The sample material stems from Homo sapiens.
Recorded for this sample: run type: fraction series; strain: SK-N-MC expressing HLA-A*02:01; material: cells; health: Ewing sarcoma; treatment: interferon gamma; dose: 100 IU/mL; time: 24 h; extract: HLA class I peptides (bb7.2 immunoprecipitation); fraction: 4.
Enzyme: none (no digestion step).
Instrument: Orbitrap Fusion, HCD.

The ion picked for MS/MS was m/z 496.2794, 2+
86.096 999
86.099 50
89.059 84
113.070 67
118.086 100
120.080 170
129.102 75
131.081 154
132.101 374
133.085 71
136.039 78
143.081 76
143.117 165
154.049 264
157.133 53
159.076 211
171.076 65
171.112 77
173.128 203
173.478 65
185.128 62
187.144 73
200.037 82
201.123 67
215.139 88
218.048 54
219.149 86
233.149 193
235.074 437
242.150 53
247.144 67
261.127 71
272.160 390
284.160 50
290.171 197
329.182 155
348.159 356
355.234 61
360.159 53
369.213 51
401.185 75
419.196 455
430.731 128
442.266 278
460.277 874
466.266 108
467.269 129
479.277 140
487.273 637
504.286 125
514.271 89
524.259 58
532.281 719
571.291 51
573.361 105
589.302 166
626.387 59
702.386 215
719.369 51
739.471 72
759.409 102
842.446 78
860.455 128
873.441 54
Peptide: SM[+15.9949]LAIGIGTL
Confidence in the match: 99%
Modifications: oxidation on M2
Formula: C43H78N10O14S
Mass error: +2.3 ppm
Backbone bonds with an ion: 8 of 9
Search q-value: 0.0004
Species: Homo sapiens
Order taken from the database: S1-M2
Labelled peaks: {"132.101": "y1", "233.149": "y2", "290.171": "y3", "460.277": "y5", "573.361": "y6", "235.074": "b2", "348.159": "b3", "419.196": "b4", "532.281": "b5", "589.302": "b6", "702.386": "b7", "759.409": "b8", "860.455": "b9", "215.139": "y2-H2O", "272.160": "y3-H2O", "442.266": "y5-H2O", "626.387": "y7-H2O", "739.471": "y8-H2O", "171.076": "b2-CH4SO", "284.160": "b3-CH4SO", "401.185": "b4-H2O", "514.271": "b5-H2O", "571.291": "b6-H2O", "842.446": "b9-H2O", "504.286": "a5", "487.273": "parent-H2O 2+", "131.081": "internal GT-CO", "143.117": "internal IG-CO", "157.133": "internal LA-CO", "159.076": "internal GT", "171.112": "internal IG", "185.128": "internal LA", "242.150": "internal AIG", "261.127": "internal M[+15.9949]L", "329.182": "internal GIGT", "355.234": "internal LAIG", "86.096": "imm. L/I"}